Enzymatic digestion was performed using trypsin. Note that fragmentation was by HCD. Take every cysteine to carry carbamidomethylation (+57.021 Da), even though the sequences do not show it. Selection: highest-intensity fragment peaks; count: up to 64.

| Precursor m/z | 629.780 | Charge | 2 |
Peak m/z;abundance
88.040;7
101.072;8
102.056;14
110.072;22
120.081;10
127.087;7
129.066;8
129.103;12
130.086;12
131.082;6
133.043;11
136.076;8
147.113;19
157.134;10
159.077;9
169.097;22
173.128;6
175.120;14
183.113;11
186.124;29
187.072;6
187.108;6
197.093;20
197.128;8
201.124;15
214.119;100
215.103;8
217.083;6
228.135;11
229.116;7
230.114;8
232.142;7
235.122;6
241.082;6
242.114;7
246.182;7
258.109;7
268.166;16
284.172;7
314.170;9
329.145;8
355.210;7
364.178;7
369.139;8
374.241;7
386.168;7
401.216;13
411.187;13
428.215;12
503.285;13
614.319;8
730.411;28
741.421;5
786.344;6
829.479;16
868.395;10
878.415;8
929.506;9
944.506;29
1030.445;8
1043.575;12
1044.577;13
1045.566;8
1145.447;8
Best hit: IDGDDMAWAHK
Confidence: probable, 90%
PTMs: none | Formula: C54H79N15O18S | Monoisotopic mass: 1257.5448 Da | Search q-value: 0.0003 | Residues whose order the peaks leave open: I1-D2, G3-W8
Assigned peaks:
- y1, 147.113
- y2, 284.172
- y3, 355.210
- y9, 1030.445
- b2, 229.116
- y1-18, 129.103
- y1-17, 130.086
- a2, 201.124
- immonium D, 88.040
- immonium H, 110.072
Probably co-isolated: VNVDVVQEQVK [z=2] - b2 214.119, y2 246.182, y3 374.241, b4 428.215, y4 503.285, y6 730.411, y7 829.479, y8 944.506, y9 1043.575